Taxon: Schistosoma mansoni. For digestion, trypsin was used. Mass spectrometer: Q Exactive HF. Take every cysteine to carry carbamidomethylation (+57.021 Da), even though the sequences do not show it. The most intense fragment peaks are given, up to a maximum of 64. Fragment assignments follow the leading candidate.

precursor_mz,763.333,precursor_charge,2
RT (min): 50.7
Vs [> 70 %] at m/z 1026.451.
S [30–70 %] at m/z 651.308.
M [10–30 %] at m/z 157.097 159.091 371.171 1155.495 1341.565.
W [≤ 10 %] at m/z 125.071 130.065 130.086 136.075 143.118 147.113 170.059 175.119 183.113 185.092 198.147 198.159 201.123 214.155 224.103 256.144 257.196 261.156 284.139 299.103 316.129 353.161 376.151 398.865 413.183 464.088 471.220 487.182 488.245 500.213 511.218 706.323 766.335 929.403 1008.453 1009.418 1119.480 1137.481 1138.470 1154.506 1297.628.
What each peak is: 175.119 y1 +R, 488.245 y4 +PSE, 651.308 y5 +Y, 766.335 y6 +D, 929.403 y7 +Y, 1026.451 y8 +P, 1155.495 y9 +E, 1341.565 y10 +W, 185.092 b2 +SP, 371.171 b3 +W, 500.213 b4 +E, 471.220 y4-NH3, 1009.418 y8-NH3, 1137.481 y9-H2O, 1138.470 y9-NH3, 353.161 b3-H2O, 157.097 a2, 256.144 int PW-CO, 284.139 int PW, 316.129 int WE, 376.151 int PYD, 413.183 int PWE, 136.075 imm Y, 159.091 imm W
Proposed peptides: {"SPWEPYDYPSER": "99%"}
PTMs: none
Chemical formula: C70H92N16O23
Calculated monoisotopic mass: 1524.6521 Da
Bond coverage: 8 of 11
Source protein: Putative nadh-ubiquinone oxidoreductase ashi subunit (A0A3Q0KEI5)
Residues: 59-70
Species: Schistosoma mansoni
Neutral mass: 1524.651 Da
Order taken from the database: S1-P2, P9-E11